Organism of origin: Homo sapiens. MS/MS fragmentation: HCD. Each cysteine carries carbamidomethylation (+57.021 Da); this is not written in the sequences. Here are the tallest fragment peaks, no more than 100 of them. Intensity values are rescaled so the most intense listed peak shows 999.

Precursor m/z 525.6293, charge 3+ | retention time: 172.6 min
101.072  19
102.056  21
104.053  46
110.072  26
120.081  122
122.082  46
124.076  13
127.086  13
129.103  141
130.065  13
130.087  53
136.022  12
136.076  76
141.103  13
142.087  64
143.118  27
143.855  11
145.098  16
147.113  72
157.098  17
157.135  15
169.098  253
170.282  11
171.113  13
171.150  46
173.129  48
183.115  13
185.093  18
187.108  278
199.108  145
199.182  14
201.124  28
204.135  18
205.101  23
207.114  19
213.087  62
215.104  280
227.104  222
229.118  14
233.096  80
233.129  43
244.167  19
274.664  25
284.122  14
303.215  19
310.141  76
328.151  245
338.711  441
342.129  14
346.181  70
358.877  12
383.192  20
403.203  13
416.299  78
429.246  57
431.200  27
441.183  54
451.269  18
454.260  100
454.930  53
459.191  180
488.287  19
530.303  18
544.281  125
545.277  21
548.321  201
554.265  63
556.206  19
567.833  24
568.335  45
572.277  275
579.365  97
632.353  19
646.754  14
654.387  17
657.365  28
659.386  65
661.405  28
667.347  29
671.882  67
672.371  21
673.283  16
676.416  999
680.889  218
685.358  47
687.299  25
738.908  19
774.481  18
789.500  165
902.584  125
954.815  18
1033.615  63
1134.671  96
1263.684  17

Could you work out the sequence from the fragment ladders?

The precursor's neutral mass is 1573.866 Da, given m/z 525.6293 and charge 3+.

y ladder as read from the C-terminus, with water plus a proton (19.018) as the base:
y1 147.113: +128.095 = K
y2 303.215: +156.102 = R
y3 416.299: +113.084 = L/I
y4 579.365: +163.066 = Y
y5 676.416: +97.051 = P
y6 789.500: +113.084 = L/I
y7 902.584: +113.084 = L/I
y8 1033.615: +131.031 = M
y9 1134.671: +101.056 = T
Spacing between the final y ion and MH+: 440.20 = a gap (residues unknown)

Reading from the N-terminal end, the b series starts at a proton (1.007):
b2 215.104: +214.097 = tentatively D + V, order unknown
b? 673.283: +458.179 = a gap (residues unknown)

Across the two ladders, b 215.104 to the complement of y 1134.671: 226.11 = tentatively E + P, order unknown

These steps get as far as [214.097 Da][226.11 Da]TMLLPYLRK, leaving the gaps open. Any L could be I.

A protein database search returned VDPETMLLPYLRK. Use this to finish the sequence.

214.097 Da is VD, whose residues add up to 214.095.
226.11 Da is PE, whose residues add up to 226.095.
Calculated mass 1573.854 Da; observed 1573.866 Da.

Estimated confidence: 99%
Explained peaks: 102.056 (Imm-E), 104.053 (Imm-M), 129.103 (y1-H2O), 130.087 (y1-NH3), 136.076 (Imm-Y), 147.113 (y1), 185.093 (internal DP-CO), 187.108 (a2), 199.108 (internal PE-CO), 205.101 (internal TM-CO), 213.087 (internal DP), 215.104 (b2), 227.104 (internal PE), 233.096 (internal TM), 303.215 (y2), 310.141 (internal PET-H2O), 328.151 (internal PET), 338.711 (y5++), 342.129 (internal DPE), 346.181 (internal TML), 416.299 (y3), 454.260 (y11+++), 459.191 (internal PETM), 572.277 (internal PETML), 579.365 (y4), 659.386 (y5-NH3), 671.882 (y11-H2O++), 672.371 (y11-NH3++), 673.283 (b6), 676.416 (y5), 680.889 (y11++), 685.358 (internal PETMLL), 789.500 (y6), 902.584 (y7), 1033.615 (y8), 1134.671 (y9)